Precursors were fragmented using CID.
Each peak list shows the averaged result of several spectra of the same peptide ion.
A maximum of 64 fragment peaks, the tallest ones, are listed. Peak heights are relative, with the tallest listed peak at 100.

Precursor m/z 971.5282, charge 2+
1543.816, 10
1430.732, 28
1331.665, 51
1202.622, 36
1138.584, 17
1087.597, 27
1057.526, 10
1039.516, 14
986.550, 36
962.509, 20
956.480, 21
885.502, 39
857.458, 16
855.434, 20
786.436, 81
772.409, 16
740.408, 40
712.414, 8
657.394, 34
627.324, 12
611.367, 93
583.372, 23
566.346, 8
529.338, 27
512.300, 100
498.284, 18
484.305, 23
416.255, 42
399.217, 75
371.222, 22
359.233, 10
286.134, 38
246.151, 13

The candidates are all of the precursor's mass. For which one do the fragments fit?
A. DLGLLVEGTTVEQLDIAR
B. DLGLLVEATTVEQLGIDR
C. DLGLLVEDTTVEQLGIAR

Candidate C: DLGLLVEDTTVEQLGIAR. The counts of b and y ions that match are 13 for A, 11 for B and 23 for C.

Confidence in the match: 99%
Fragment ions:
  246.151 y2
  286.134 b3
  359.233 y3
  371.222 a4
  399.217 b4
  416.255 y4
  484.305 a5
  512.300 b5
  529.338 y5
  583.372 a6
  611.367 b6
  657.394 y6
  712.414 a7
  740.408 b7
  772.409 y14^2
  786.436 y7
  855.434 b8
  857.458 y16^2
  885.502 y8
  956.480 b9
  962.509 parent-H2O^2
  986.550 y9
  1039.516 b10-H2O
  1057.526 b10
  1087.597 y10
  1138.584 b11-H2O
  1202.622 y11
  1331.665 y12
  1430.732 y13
  1543.816 y14